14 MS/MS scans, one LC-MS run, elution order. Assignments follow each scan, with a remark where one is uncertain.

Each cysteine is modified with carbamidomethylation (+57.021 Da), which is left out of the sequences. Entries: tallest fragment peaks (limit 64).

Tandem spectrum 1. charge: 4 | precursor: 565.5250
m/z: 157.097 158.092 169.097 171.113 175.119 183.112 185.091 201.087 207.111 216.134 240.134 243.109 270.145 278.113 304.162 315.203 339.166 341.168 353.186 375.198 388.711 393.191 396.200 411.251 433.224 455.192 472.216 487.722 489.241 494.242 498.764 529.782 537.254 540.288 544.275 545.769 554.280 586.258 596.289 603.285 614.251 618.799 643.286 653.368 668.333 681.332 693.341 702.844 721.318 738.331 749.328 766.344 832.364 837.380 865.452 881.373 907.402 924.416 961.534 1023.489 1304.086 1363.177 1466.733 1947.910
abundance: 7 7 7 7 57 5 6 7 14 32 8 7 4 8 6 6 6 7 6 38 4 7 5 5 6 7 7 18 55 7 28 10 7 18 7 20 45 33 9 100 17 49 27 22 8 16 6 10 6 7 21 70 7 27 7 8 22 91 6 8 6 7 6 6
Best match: SKVN(+0.98)NHALNQEVSAYNNAER
Certainty: 50%
Other contenders: SKVNN(+0.98)HALNQEVSAYNNAER 50%
Fragment annotation for the first candidate: 175.119 y1 +R, 304.162 y2 +E, 375.198 y3 +A, 489.241 y4 +N, 603.285 y5 +N, 766.344 y6 +Y, 837.380 y7 +A, 924.416 y8 +S, 1023.489 y9 +V, 216.134 b2 +SK, 315.203 b3 +V, 544.275 b5 +N(+0.98)N, 681.332 b6 +H, 341.168 b6^2, 865.452 b8 +AL, 433.224 b8^2, 554.280 b10^2 +NQ, 618.799 b11^2 +E, 668.333 b12^2 +V, 158.092 y1-NH3, 472.216 y4-NH3, 586.258 y5-NH3, 749.328 y6-NH3, 545.769 b10-NH3^2, 702.844 b13-H2O^2, 201.087 internal-AE, 243.109 internal-NQ, 278.113 internal-YN

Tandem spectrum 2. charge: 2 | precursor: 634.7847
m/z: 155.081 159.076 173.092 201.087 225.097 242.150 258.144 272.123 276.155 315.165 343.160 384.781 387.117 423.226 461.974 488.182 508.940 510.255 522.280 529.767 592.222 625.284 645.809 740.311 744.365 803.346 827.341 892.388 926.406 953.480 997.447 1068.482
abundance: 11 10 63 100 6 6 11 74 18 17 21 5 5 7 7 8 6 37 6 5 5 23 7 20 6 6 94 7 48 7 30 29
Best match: AEAAVSDDSFEK
Certainty: 99%
Monoisotopic mass: 1267.5568 Da | Mass error: -1.6 ppm | Peptide ends: one end was not made by the enzyme | Order not shown by the fragments: A1-E2, E11-K12
Fragment annotation: 276.155 y2 +EK, 423.226 y3 +F, 510.255 y4 +S, 625.284 y5 +D, 740.311 y6 +D, 827.341 y7 +S, 926.406 y8 +V, 997.447 y9 +A, 1068.482 y10 +A, 201.087 b2 +AE, 272.123 b3 +A, 343.160 b4 +A, 258.144 y2-H2O, 173.092 a2, 315.165 a4, 242.150 internal-AAV

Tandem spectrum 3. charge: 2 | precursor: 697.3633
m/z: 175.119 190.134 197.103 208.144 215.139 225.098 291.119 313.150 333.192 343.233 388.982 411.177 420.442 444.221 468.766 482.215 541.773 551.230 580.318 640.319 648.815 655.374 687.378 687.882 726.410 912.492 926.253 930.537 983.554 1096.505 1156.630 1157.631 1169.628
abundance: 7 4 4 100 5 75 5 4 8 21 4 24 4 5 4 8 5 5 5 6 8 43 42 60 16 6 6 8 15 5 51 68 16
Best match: SHWASVAPGSAPVK
Certainty: 90%
Monoisotopic mass: 1392.7150 Da | Mass error: -2.1 ppm | Peptide ends: one end was not made by the enzyme | Order not shown by the fragments: S1-H2, S5-V6, P8-A11, P12-K14
Fragment annotation: 343.233 y3 +PVK, 655.374 y7, 726.410 y8 +A, 983.554 y11 +ASV, 1169.628 y12 +W, 225.098 b2 +SH, 411.177 b3 +W, 482.215 b4 +A, 551.230 b5-H2O, 197.103 a2, 313.150 internal-APGS, 444.221 internal-WASV

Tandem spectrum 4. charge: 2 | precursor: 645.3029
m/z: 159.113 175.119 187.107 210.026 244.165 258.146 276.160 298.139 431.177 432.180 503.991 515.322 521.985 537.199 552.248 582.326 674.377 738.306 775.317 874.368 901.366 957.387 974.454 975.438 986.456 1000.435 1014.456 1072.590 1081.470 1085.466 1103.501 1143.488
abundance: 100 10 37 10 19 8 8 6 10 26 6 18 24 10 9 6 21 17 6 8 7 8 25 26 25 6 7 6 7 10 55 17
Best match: SVEATNNYLEK with a sodium ion in place of a proton (+21.982 Da); the site is not settled
Certainty: 90%
Fragment annotation: 276.160 y2 +EK, 1103.501 y9, 552.248 y9^2, 187.107 b2 +SV, 738.306 b7, 901.366 b8 +Y, 1014.456 b9 +L, 1143.488 b10 +E, 258.146 y2-H2O, 159.113 a2, 986.456 a9

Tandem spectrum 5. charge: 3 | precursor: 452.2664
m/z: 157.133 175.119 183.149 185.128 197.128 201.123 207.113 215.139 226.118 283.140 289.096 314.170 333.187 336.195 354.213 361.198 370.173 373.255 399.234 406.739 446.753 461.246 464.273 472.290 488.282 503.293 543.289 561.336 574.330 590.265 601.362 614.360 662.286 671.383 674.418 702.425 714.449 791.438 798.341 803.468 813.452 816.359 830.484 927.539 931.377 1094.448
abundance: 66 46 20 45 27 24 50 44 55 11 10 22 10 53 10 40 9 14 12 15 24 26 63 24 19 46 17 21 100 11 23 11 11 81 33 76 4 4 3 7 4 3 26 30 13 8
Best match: ALEIPQKLQASR isolated at M+1
Certainty: 99%
Monoisotopic mass: 1352.7776 Da | Order not shown by the fragments: A1-L2, A10-S11
Fragment annotation: 175.119 y1 +R, 333.187 y3 +AS, 461.246 y4 +Q, 574.330 y5 +L, 702.425 y6 +K, 830.484 y7 +Q, 927.539 y8 +P, 464.273 y8^2, 185.128 b2 +AL, 314.170 b3 +E, 813.452 y7-NH3, 406.739 y7-H2O^2, 157.133 a2, 226.118 internal-PQ, 354.213 internal-PQK

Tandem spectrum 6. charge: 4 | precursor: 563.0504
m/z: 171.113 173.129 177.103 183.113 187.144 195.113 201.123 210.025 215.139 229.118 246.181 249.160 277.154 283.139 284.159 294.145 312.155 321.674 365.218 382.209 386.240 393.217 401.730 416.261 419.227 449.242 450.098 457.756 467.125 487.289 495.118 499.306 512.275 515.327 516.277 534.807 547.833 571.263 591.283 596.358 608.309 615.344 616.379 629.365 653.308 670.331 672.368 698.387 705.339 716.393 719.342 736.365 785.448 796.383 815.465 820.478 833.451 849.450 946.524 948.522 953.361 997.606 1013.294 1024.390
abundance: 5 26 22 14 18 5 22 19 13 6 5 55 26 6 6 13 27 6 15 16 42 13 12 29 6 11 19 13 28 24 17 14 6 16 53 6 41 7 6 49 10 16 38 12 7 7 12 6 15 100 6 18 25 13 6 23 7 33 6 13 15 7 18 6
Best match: CKPQGVICDPPPKVENAIVK
Certainty: 90%
Monoisotopic mass: 2248.1708 Da | Mass error: +0.8 ppm | Peptide ends: one end was not made by the enzyme | Order not shown by the fragments: C1-G5, I7-D9, P12-I18, V19-K20
Fragment annotation: 246.181 y2 +VK, 997.606 y9, 499.306 y9^2, 547.833 y10^2 +P, 596.358 y11^2 +P, 571.263 b5, 670.331 b6 +V, 653.308 b6-NH3

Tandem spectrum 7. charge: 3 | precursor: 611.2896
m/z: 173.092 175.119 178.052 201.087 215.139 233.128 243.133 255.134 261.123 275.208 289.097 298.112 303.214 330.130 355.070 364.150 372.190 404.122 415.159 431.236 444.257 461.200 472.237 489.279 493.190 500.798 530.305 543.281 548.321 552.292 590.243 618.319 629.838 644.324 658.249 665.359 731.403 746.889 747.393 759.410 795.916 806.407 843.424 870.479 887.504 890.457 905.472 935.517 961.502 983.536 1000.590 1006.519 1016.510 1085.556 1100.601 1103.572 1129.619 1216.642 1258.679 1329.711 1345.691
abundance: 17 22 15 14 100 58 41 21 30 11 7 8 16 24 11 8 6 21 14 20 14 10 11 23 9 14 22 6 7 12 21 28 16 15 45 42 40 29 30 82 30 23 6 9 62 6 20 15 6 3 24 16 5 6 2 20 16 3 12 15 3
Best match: (+26.02)-IDCQDAPTVEECIKK
Certainty: 90%
Monoisotopic mass: 1830.8492 Da | Mass error: -1.2 ppm | Order not shown by the fragments: I1-D2, Q4-D5, C12-I13
Fragment annotation: 275.208 y2 +KK, 548.321 y4 +CI, 806.407 y6 +EE, 905.472 y7 +V, 1006.519 y8 +T, 1103.572 y9 +P, 552.292 y9^2, 255.134 b2 +(+26.02)-ID, 415.159 b3 +C, 658.249 b5 +QD, 1085.556 y9-H2O, 543.281 y9-H2O^2

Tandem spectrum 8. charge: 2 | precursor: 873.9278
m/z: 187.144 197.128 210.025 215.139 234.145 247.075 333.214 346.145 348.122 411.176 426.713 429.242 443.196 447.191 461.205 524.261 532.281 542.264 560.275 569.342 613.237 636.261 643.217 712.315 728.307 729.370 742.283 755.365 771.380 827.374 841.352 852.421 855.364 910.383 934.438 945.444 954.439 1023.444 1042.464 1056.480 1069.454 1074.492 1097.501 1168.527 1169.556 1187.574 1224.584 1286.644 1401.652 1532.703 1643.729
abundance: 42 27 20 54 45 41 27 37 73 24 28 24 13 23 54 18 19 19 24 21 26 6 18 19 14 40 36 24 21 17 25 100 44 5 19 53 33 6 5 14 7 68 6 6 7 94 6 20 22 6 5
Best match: LTMDVLETDCHVVSK
Certainty: 99%
Monoisotopic mass: 1745.8328 Da | Mass error: +4.7 ppm | Peptide ends: one end was not made by the enzyme | Order not shown by the fragments: L1-T2, T8-D9, H11-V12, S14-K15
Fragment annotation: 234.145 y2 +SK, 333.214 y3 +V, 569.342 y5 +HV, 729.370 y6 +C, 945.444 y8 +TD, 1074.492 y9 +E, 1187.574 y10 +L, 1286.644 y11 +V, 1401.652 y12 +D, 1532.703 y13 +M, 215.139 b2 +LT, 461.205 b4 +MD, 560.275 b5 +V, 827.374 y7-NH3, 1056.480 y9-H2O, 1169.556 y10-H2O, 197.128 b2-H2O, 443.196 b4-H2O, 542.264 b5-H2O, 187.144 a2, 532.281 a5, 247.075 internal-MD, 346.145 internal-MDV, 348.122 internal-TMD, 447.191 internal-TMDV

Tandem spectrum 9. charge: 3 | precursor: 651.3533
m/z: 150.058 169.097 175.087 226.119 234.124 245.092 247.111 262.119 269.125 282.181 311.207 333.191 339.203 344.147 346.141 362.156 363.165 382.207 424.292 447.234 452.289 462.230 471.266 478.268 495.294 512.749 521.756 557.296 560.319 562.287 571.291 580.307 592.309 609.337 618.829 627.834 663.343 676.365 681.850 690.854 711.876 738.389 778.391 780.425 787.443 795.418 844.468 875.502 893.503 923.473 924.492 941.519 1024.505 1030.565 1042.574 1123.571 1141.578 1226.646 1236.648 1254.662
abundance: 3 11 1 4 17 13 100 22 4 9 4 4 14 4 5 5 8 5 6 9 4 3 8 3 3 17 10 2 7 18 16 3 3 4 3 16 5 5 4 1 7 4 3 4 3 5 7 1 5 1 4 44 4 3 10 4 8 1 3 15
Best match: SHHPPQGTVTVLPALGLPM
Certainty: 90%
Monoisotopic mass: 1951.0350 Da | Mass error: +1.6 ppm | Peptide ends: one end was not made by the enzyme | Order not shown by the fragments: S1-H3, P4-T10, L15-L17
Fragment annotation: 150.058 y1 +M, 247.111 y2 +P, 362.156 b3 +SHH, 521.756 b10^2, 1141.578 b11 +V, 571.291 b11^2, 1254.662 b12 +L, 627.834 b12^2, 676.365 b13^2 +P, 711.876 b14^2 +A, 924.492 y18-NH3^2, 344.147 b3-H2O, 462.230 b9-H2O^2, 1024.505 b10-H2O, 512.749 b10-H2O^2, 1123.571 b11-H2O, 562.287 b11-H2O^2, 1236.648 b12-H2O, 618.829 b12-H2O^2, 844.468 b17-H2O^2, 169.097 internal-PA, 226.119 internal-PQ, 282.181 internal-LPA, 339.203 internal-PALG, 452.289 internal-PALGL, 580.307 internal-PPQGTV

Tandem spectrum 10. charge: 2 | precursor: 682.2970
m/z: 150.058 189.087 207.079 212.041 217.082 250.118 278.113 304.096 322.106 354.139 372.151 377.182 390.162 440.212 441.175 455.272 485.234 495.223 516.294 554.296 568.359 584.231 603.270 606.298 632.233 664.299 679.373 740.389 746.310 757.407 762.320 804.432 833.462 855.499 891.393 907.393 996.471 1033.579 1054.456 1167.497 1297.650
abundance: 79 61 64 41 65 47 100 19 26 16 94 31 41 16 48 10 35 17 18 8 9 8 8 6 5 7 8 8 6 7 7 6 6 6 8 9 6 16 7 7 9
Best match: SSNTIYNYVDGM
Certainty: 90%
Monoisotopic mass: 1362.5762 Da | Mass error: +2.4 ppm | Peptide ends: one end was not made by the enzyme | Order not shown by the fragments: S1-T4, I5-V9
Fragment annotation: 150.058 y1 +M, 207.079 y2 +G, 322.106 y3 +D, 390.162 b4, 304.096 y3-H2O, 372.151 b4-H2O, 485.234 b5-H2O, 377.182 internal-NYV, 441.175 internal-YNY

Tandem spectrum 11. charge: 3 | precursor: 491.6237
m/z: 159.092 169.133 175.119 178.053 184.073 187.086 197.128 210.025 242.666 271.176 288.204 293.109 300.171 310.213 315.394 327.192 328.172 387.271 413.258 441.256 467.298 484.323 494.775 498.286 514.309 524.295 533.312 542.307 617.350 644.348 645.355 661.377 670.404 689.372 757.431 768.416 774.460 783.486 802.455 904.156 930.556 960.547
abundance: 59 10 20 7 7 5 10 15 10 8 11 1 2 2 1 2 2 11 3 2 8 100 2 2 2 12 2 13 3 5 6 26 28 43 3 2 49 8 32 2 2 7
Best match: RNGITFLWPVLR isolated at M+1
Certainty: 99%
Monoisotopic mass: 1470.8460 Da | Order not shown by the fragments: R1-G3
Fragment annotation: 175.119 y1 +R, 288.204 y2 +L, 387.271 y3 +V, 484.323 y4 +P, 242.666 y4^2, 670.404 y5 +W, 783.486 y6 +L, 930.556 y7 +F, 328.172 b3 +RNG, 441.256 b4 +I, 542.307 b5 +T, 689.372 b6 +F, 802.455 b7 +L, 494.775 b8^2 +W, 271.176 y2-NH3, 467.298 y4-NH3, 327.192 y5-NH3^2, 524.295 b5-H2O, 413.258 a4, 514.309 a5, 661.377 a6, 774.460 a7, 169.133 internal-PV-CO, 197.128 internal-PV, 300.171 internal-LW, 310.213 internal-PVL, 159.092 Imm-W

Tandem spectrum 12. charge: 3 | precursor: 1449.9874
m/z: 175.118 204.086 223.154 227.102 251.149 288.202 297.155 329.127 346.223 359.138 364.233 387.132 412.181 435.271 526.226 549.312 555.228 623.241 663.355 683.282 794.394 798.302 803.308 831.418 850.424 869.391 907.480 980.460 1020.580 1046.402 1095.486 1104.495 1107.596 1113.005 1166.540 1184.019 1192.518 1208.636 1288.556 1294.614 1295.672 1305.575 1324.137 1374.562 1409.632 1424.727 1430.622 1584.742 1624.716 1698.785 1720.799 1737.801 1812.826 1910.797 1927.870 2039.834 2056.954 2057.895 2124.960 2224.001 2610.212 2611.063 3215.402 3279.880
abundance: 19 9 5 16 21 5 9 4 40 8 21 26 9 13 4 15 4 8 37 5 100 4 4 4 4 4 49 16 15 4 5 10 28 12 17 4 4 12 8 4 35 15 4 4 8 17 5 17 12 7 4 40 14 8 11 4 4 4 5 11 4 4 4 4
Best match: HLIPDSWMWQDTNLPECPAQDNNCESTSLIMNNFLR isolated at M+1
Certainty: 99%
Monoisotopic mass: 4345.9289 Da | Order not shown by the fragments: H1-L2, P4-M8, T12-N13, P15-E16, P18-Q20, S28-L29, M31-N32
Fragment annotation: 175.118 y1 +R, 288.202 y2 +L, 435.271 y3 +F, 549.312 y4 +N, 794.394 y6 +MN, 907.480 y7 +I, 1107.596 y9 +SL, 1208.636 y10 +T, 1295.672 y11 +S, 1424.727 y12 +E, 1584.742 y13 +C, 1698.785 y14 +N, 1812.826 y15 +N, 1927.870 y16 +D, 2224.001 y19 +PAQ, 1192.518 y20^2 +C, 1305.575 y22^2 +PE, 251.149 b2 +HL, 364.233 b3 +I, 980.460 b8, 1166.540 b9 +W, 1294.614 b10 +Q, 1409.632 b11 +D, 1624.716 b13 +TN, 1737.801 b14 +L, 1184.019 y20-NH3^2, 346.223 b3-H2O, 831.418 b7-H2O, 223.154 a2, 227.102 internal-PE, 297.155 internal-PAQ, 329.127 internal-CPA, 387.132 internal-PEC, 412.181 internal-PAQD, 526.226 internal-PAQDN, 683.282 internal-PECPAQ

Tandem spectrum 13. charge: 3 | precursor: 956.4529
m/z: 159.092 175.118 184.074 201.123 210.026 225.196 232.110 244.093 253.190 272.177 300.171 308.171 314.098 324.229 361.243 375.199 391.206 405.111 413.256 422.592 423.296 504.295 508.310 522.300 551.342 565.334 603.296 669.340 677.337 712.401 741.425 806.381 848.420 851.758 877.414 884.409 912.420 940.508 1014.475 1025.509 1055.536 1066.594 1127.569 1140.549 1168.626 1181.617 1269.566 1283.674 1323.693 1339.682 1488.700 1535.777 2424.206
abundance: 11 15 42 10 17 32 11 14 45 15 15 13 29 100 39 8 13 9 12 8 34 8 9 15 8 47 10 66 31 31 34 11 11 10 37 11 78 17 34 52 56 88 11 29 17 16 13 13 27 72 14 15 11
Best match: HGITIM(+15.99)N(+0.98)QIDECVGNLDDLFGFLTK
Certainty: 65%
Other contenders: HGITIM(+15.99)NQ(+0.98)IDECVGNLDDLFGFLTK 35%
Fragment annotation for the first candidate: 361.243 y3 +LTK, 508.310 y4 +F, 565.334 y5 +G, 712.401 y6 +F, 940.508 y8 +DL, 1055.536 y9 +D, 1168.626 y10 +L, 1339.682 y12 +GN, 308.171 b3 +HGI, 522.300 b5 +TI, 669.340 b6 +M(+15.99), 912.420 b8 +N(+0.98)Q, 1025.509 b9 +I, 1140.549 b10 +D, 1269.566 b11 +E, 391.206 b4-H2O, 504.295 b5-H2O, 848.420 b8-CH4SO, 244.093 internal-N(+0.98)Q

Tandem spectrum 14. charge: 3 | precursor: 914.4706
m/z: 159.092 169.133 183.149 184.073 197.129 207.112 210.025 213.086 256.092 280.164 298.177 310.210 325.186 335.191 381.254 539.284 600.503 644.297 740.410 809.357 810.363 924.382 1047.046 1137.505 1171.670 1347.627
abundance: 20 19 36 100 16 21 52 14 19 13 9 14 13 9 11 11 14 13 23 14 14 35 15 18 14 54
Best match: DSAPVTTILDPLVAPLNVDWCQTSK isolated at M+1
Certainty: 60%
Other contenders: other 40%
Fragment annotation: 335.191 y3 +TSK, 809.357 y6 +WCQ, 924.382 y7 +D, 1137.505 y9 +NV, 1347.627 y11 +PL, 159.092 y3-H2O^2, 256.092 b3-H2O, 280.164 internal-PVT-H2O, 298.177 internal-PVT, 310.210 internal-PLV, 325.186 internal-PLN, 810.363 y6 iso1

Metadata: This one is from Salmo salar. The sample: material: blood plasma. The protease used was trypsin. These spectra were measured on Q Exactive.